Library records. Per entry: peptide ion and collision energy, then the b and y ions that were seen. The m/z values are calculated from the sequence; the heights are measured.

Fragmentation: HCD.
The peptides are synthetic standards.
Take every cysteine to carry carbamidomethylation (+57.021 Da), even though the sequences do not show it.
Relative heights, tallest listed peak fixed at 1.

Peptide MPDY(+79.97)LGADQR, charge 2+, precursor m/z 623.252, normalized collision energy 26
175.119 | 0.04 [y1]
229.101 | 0.03 [b2]
303.178 | 0.33 [y2]
344.127 | 0.03 [b3]
418.204 | 0.02 [y3]
489.242 | 0.03 [y4]
509.206 | 0.01 [y8²⁺]
546.263 | 0.16 [y5]
557.732 | 1.00 [y9²⁺]
587.157 | 0.09 [b4]
659.347 | 0.11 [y6]
700.241 | 0.07 [b5]
757.263 | 0.02 [b6]
828.300 | 0.01 [b7]
902.377 | 0.05 [y7]
943.327 | 0.16 [b8]
1017.404 | 0.13 [y8]
1114.456 | 0.14 [y9]

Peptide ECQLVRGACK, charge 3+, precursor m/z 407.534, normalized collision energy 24
147.113 | 0.09 [y1]
290.081 | 0.04 [b2]
296.155 | 0.49 [y5²⁺]
307.143 | 0.04 [y2]
345.689 | 0.71 [y6²⁺]
402.231 | 1.00 [y7²⁺]
435.202 | 0.07 [y4]
466.261 | 0.77 [y8²⁺]
546.276 | 0.19 [y9²⁺]
591.303 | 0.01 [y5]
690.372 | 0.04 [y6]
786.393 | 0.01 [b6]

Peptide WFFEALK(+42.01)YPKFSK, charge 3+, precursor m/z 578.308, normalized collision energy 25
147.113 | 0.02 [y1]
334.155 | 0.11 [b2]
381.213 | 0.02 [y3]
385.216 | 0.03 [y6²⁺]
470.269 | 0.05 [y7²⁺]
481.223 | 0.02 [b3]
526.811 | 0.08 [y8²⁺]
562.329 | 0.16 [y9²⁺]
606.361 | 0.08 [y5]
626.850 | 0.18 [y10²⁺]
700.385 | 1.00 [y11²⁺]
769.424 | 0.08 [y6]
773.919 | 0.38 [y12²⁺]
793.906 | 0.02 [b12²⁺]
794.387 | 0.03 [b6]
939.530 | 0.04 [y7]
1052.614 | 0.02 [y8]
1123.651 | 0.03 [y9]

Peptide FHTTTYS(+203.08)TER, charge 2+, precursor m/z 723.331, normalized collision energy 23
175.119 | 0.03 [y1]
285.135 | 1.00 [b2]
386.182 | 0.20 [b3]
487.230 | 0.05 [b4]
588.278 | 0.03 [b5]
649.797 | 0.25 [y9²⁺]
695.321 | 0.04 [y4]
751.341 | 0.01 [b6]
858.384 | 0.11 [y5]
959.432 | 0.15 [y6]
1060.479 | 0.25 [y7]
1161.527 | 0.84 [y8]

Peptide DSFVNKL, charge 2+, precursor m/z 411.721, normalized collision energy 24
132.102 | 0.15 [y1]
203.066 | 0.59 [b2]
260.197 | 0.17 [y2]
310.692 | 0.60 [y5²⁺]
346.174 | 0.03 [b6²⁺]
350.135 | 0.17 [b3]
354.208 | 0.11 [y6²⁺]
374.240 | 0.63 [y3]
449.203 | 0.07 [b4]
473.308 | 1.00 [y4]
563.246 | 0.03 [b5]
620.377 | 0.84 [y5]
691.341 | 0.02 [b6]
707.409 | 0.03 [y6]

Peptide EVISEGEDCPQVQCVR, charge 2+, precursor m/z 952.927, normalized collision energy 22
175.119 | 0.20 [y1]
229.118 | 0.15 [b2]
274.187 | 0.10 [y2]
342.202 | 0.15 [b3]
429.234 | 0.08 [b4]
434.218 | 0.45 [y3]
558.277 | 0.16 [b5]
562.277 | 0.84 [y4]
615.298 | 0.07 [b6]
661.345 | 0.21 [y5]
674.293 | 0.06 [y11²⁺]
738.814 | 0.11 [y12²⁺]
744.341 | 0.15 [b7]
782.330 | 0.63 [y13²⁺]
789.404 | 0.04 [y6]
838.872 | 0.52 [y14²⁺]
859.368 | 0.21 [b8]
886.456 | 1.00 [y7]
1019.399 | 0.38 [b9]
1046.487 | 0.37 [y8]
1116.451 | 0.02 [b10]
1161.514 | 0.30 [y9]
1244.510 | 0.09 [b11]
1290.557 | 0.09 [y10]
1343.578 | 0.27 [b12]
1347.578 | 0.41 [y11]
1471.637 | 0.11 [b13]
1476.621 | 0.08 [y12]
1563.653 | 0.11 [y13]
1730.736 | 0.03 [b15]